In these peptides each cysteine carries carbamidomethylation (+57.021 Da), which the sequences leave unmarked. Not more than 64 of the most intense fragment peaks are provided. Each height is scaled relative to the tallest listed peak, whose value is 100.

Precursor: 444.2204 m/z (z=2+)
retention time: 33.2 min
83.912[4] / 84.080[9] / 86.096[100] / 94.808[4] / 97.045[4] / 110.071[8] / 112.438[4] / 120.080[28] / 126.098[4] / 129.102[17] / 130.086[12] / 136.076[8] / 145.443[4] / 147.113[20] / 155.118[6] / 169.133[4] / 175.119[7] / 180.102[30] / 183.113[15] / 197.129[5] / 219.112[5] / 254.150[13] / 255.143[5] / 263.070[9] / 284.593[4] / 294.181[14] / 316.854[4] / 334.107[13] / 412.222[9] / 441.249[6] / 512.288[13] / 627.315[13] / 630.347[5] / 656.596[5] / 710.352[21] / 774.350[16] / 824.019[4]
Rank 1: IM[Oxidation]DAFFK
Reliability: 99%
Could also be: none
Mods: oxidation on M2 | Theoretical neutral mass: 886.4259 Da | Mass error: +0.4 ppm | Matched intensity: 68% | Backbone bonds with an ion: 6 of 6 | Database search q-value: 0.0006 | Residues whose order the peaks leave open: none
Fragment ions:
immonium L/I	86.10
immonium F	120.08
y6-CH4SO	710.35
y1	147.11
y1-H2O	129.10
y6	774.35
y2	294.18
y5	627.32
M[Oxidation]DA internal	334.11
y4	512.29
y1-NH3	130.09
immonium K-NH3	84.08
M[Oxidation]D internal	263.07
precursor-CH4SO²⁺	412.22
y3	441.25
AF internal	219.11
b2-CH4SO	197.13

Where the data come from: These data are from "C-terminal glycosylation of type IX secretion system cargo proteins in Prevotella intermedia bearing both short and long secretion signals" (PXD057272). Sample: Prevotella intermedia ATCC 25611 = DSM 20706. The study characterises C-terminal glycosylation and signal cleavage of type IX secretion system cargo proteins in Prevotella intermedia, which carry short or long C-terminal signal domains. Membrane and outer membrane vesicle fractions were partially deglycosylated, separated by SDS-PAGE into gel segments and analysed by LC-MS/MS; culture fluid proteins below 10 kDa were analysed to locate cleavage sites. Proteins were cut into peptides with trypsin. Acquired on Orbitrap Fusion Lumos.